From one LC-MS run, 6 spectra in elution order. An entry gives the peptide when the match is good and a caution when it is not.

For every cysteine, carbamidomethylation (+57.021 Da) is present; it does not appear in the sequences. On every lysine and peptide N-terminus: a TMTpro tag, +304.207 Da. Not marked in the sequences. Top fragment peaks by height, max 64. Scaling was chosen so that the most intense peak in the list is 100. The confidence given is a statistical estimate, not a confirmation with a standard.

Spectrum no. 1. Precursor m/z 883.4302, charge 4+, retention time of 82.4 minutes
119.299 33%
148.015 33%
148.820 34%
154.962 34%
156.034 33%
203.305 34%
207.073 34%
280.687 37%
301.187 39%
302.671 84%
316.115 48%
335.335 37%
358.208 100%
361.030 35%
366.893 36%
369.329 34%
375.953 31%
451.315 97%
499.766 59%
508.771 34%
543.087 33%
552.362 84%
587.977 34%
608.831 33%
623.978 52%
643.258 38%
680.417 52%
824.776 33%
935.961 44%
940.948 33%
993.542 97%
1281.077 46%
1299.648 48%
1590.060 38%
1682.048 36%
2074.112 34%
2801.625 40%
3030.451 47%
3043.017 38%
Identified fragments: 301.187: b3-H3PO4++, 358.208: b4-H3PO4++, 451.315: y1, 499.766: b7-H3PO4++, 552.362: y2, 680.417: y3, 993.542: y6, 1299.648: b10-H3PO4
Proposed peptide: RAS[Phospho]NPADVSDLRADDQVNQTPSEQTK [90%]
Elemental formula: C130[13C]14H239N40[15N]4O56P
Explained intensity: 33%
Bond coverage: 4 of 25
Residues the ladder does not order: R1-T20, P21-E23

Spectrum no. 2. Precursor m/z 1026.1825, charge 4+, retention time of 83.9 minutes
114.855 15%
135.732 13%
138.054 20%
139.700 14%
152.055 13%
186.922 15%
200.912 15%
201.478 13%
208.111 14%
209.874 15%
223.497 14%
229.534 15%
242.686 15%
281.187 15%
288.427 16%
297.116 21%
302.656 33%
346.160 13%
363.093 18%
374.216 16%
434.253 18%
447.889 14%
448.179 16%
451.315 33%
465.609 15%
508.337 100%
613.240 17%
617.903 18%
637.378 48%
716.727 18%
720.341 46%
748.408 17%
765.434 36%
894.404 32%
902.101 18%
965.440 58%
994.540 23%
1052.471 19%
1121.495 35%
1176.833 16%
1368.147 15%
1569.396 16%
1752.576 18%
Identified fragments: 363.093: int(CSD), 374.216: y4-H2O++, 434.253: b1, 451.315: y1, 508.337: y2, 637.378: y3, 720.341: b5, 748.408: y4-NH3, 765.434: y4, 894.404: b7, 965.440: b8, 994.540: y7, 1052.471: b9, 1121.495: b10-H3PO4
Proposed peptide: EGGGDSSASS[Phospho]PTEEEQEQGEIGACSDEGTAQEGK [75%]; alternatively EGGGDSSASSPTEEEQEQGEIGACS[Phospho]DEGTAQEGK [10%]; alternatively EGGGDSSASSPT[Phospho]EEEQEQGEIGACSDEGTAQEGK [5%]
The peaks do not settle the modification site.

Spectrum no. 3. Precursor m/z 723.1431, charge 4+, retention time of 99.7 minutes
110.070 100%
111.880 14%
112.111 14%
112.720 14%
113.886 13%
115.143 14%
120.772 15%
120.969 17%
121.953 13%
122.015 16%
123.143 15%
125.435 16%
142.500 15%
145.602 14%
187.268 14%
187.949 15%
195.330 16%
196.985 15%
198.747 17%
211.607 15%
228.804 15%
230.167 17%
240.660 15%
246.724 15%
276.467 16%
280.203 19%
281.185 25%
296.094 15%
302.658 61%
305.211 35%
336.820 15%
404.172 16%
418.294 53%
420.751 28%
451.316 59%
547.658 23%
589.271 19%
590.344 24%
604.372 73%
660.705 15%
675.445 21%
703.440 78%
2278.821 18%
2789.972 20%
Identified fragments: 110.070: Imm-H, 305.211: intact tag, 418.294: b1, 420.751: b4++, 451.316: y1, 604.372: b2, 675.445: a3, 703.440: b3
Proposed peptide: LWVHGLSKEQASAS[Phospho]GAQK [40%]; alternatively LWVHGLSKEQAS[Phospho]ASGAQK [25%]; alternatively LWVHGLS[Phospho]KEQASASGAQK [20%]
The peaks do not settle the modification site.

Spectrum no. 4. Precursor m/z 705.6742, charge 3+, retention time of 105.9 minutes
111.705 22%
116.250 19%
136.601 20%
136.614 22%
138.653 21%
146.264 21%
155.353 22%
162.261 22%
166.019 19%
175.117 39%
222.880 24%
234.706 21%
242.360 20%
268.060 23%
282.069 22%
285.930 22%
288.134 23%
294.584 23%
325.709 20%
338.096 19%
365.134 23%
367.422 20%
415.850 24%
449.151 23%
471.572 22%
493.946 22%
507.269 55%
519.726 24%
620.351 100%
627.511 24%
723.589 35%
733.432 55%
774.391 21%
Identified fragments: 175.117: y1, 507.269: b2, 620.351: b3, 733.432: b4, 774.391: y6
Proposed peptide: SDLLANQS[Phospho]QEVLEER [90%]
Elemental formula: C79[13C]7H145N22[15N]2O35P
Explained intensity: 30%
Bond coverage: 5 of 14
Residues the ladder does not order: S1-D2, A5-Q9, E10-E14

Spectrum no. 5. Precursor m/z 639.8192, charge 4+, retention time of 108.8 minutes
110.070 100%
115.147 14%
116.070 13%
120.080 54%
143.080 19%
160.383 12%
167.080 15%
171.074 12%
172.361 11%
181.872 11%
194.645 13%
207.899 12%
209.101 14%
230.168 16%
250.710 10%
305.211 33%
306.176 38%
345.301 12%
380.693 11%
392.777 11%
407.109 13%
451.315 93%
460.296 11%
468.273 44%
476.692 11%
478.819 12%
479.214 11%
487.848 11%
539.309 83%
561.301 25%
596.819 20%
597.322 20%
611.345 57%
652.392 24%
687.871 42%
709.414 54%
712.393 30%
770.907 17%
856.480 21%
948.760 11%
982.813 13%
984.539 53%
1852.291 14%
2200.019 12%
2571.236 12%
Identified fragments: 110.070: Imm-H, 120.080: Imm-F, 209.101: int(HA), 305.211: intact tag, 306.176: y2++, 451.315: y1, 468.273: b1, 539.309: b2, 561.301: b7++, 596.819: b8++, 597.322: b8++ isotope, 611.345: y2, 652.392: b3, 687.871: b10-H3PO4++, 709.414: b4, 712.393: y3, 856.480: b5, 984.539: b6
Proposed peptide: YALGFQHALS[Phospho]PSTSTCK [95%]
Elemental formula: C98[13C]14H177N24[15N]4O35PS
Explained intensity: 70%
Bond coverage: 11 of 16
Residues the ladder does not order: L9-S14

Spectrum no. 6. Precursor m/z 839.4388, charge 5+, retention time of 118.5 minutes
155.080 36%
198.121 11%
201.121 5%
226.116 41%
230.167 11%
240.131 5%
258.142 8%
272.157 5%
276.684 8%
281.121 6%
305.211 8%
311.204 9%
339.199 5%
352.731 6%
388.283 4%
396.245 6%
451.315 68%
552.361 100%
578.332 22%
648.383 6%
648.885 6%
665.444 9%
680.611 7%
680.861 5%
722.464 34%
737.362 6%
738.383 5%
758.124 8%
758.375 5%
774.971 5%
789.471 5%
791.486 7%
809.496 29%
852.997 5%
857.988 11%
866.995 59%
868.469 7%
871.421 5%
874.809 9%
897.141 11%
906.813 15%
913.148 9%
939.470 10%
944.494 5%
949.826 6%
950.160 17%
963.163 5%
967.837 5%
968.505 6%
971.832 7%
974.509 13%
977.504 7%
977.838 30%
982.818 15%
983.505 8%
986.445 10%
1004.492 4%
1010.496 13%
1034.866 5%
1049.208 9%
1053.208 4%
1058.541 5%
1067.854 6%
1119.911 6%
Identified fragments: 155.080: int(PG), 201.121: int(LS), 226.116: int(PGA), 240.131: int(LSG-H2O), 258.142: int(LSG), 272.157: int(LAS), 276.684: y2++, 305.211: intact tag, 339.199: int(PGAL), 352.731: y4-H2O++, 396.245: y5-H2O++, 451.315: y1, 552.361: y2, 648.383: b5++, 648.885: b5++ isotope, 665.444: y3, 722.464: y4, 791.486: y5-H2O, 809.496: y5, 866.995: b10-H3PO4++, 939.470: b18+++
Proposed peptide: KLCERPLASS[Phospho]PPRLYEDDETPGALSGLTK [75%]; alternatively KLCERPLAS[Phospho]SPPRLYEDDETPGALSGLTK [10%]; alternatively something else [15%]
The peaks do not settle the modification site.

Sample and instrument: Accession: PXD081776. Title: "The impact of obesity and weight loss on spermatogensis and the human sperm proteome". The sample was sourced from Homo sapiens. The protein sample was treated with trypsin for digestion. The peptide ions were fragmented by HCD; the mass spectrometer was Q Exactive.